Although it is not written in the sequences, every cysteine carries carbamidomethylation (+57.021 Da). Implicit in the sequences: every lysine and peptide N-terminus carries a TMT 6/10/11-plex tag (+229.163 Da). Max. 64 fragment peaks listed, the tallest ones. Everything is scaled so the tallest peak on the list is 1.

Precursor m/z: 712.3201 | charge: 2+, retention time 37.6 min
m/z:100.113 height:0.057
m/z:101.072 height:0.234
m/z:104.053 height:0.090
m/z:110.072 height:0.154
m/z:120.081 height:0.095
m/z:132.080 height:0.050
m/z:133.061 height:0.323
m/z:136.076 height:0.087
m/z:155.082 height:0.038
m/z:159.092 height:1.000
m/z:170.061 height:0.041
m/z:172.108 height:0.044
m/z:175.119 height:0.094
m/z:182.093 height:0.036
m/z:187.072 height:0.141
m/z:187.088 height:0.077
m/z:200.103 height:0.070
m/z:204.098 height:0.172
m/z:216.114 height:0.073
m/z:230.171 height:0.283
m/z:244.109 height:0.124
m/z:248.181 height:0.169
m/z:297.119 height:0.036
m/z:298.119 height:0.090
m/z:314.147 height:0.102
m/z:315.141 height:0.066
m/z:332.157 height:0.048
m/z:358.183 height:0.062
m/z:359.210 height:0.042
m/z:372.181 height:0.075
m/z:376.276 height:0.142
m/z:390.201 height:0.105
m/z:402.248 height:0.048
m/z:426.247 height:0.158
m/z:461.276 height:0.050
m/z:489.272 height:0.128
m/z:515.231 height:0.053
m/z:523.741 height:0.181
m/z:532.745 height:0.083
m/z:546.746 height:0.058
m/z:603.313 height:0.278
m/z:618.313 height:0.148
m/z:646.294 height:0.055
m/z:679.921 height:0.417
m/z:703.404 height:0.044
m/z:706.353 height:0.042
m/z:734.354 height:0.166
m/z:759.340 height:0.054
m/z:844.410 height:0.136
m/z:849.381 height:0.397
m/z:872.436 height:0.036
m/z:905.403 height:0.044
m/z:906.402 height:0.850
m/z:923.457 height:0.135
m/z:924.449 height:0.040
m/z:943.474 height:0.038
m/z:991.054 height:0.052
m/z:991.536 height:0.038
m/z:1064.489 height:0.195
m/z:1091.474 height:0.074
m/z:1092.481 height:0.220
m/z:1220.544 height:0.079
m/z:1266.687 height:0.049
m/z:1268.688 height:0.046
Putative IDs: {"CVNMDGWQAN": 0.99}
Explained intensity: 60%
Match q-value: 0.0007
Organism: Rattus norvegicus
Measured neutral mass: 1422.626 Da
Specificity: one end was not made by the enzyme
Order not fixed by the main ion series: none
Fragment annotation:
m/z:100.113 height:0.057 ion:?
m/z:101.072 height:0.234 ion:Q immonium
m/z:104.053 height:0.090 ion:M immonium
m/z:110.072 height:0.154 ion:?
m/z:120.081 height:0.095 ion:?
m/z:132.080 height:0.050 ion:?
m/z:133.061 height:0.323 ion:y1
m/z:136.076 height:0.087 ion:?
m/z:155.082 height:0.038 ion:?
m/z:159.092 height:1.000 ion:W immonium
m/z:170.061 height:0.041 ion:?
m/z:172.108 height:0.044 ion:internal QA-CO
m/z:175.119 height:0.094 ion:?
m/z:182.093 height:0.036 ion:?
m/z:187.072 height:0.141 ion:y2-NH3
m/z:187.088 height:0.077 ion:?
m/z:200.103 height:0.070 ion:internal QA
m/z:204.098 height:0.172 ion:y2
m/z:216.114 height:0.073 ion:internal GW-CO
m/z:230.171 height:0.283 ion:cleaved tag
m/z:244.109 height:0.124 ion:internal GW
m/z:248.181 height:0.169 ion:?
m/z:297.119 height:0.036 ion:?
m/z:298.119 height:0.090 ion:?
m/z:314.147 height:0.102 ion:y3-H2O
m/z:315.141 height:0.066 ion:?
m/z:332.157 height:0.048 ion:y3
m/z:358.183 height:0.062 ion:?
m/z:359.210 height:0.042 ion:?
m/z:372.181 height:0.075 ion:?
m/z:376.276 height:0.142 ion:?
m/z:390.201 height:0.105 ion:b1
m/z:402.248 height:0.048 ion:?
m/z:426.247 height:0.158 ion:?
m/z:461.276 height:0.050 ion:a2
m/z:489.272 height:0.128 ion:b2
m/z:515.231 height:0.053 ion:?
m/z:523.741 height:0.181 ion:?
m/z:532.745 height:0.083 ion:?
m/z:546.746 height:0.058 ion:?
m/z:603.313 height:0.278 ion:b3
m/z:618.313 height:0.148 ion:?
m/z:646.294 height:0.055 ion:?
m/z:679.921 height:0.417 ion:?
m/z:703.404 height:0.044 ion:?
m/z:706.353 height:0.042 ion:?
m/z:734.354 height:0.166 ion:b4
m/z:759.340 height:0.054 ion:?
m/z:844.410 height:0.136 ion:?
m/z:849.381 height:0.397 ion:b5
m/z:872.436 height:0.036 ion:?
m/z:905.403 height:0.044 ion:?
m/z:906.402 height:0.850 ion:b6
m/z:923.457 height:0.135 ion:?
m/z:924.449 height:0.040 ion:?
m/z:943.474 height:0.038 ion:?
m/z:991.054 height:0.052 ion:?
m/z:991.536 height:0.038 ion:?
m/z:1064.489 height:0.195 ion:a7
m/z:1091.474 height:0.074 ion:?
m/z:1092.481 height:0.220 ion:b7
m/z:1220.544 height:0.079 ion:b8
m/z:1266.687 height:0.049 ion:?
m/z:1268.688 height:0.046 ion:?

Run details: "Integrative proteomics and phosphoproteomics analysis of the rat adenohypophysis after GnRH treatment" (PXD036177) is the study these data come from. The material is from Rattus norvegicus. Sample conditions: material: adenohypophysis; multiplexed conditions: negative control and GnRH (gonadorelin) treated. Digestion of the proteins employed trypsin. MS instrument: Q Exactive HF | fragmentation: HCD.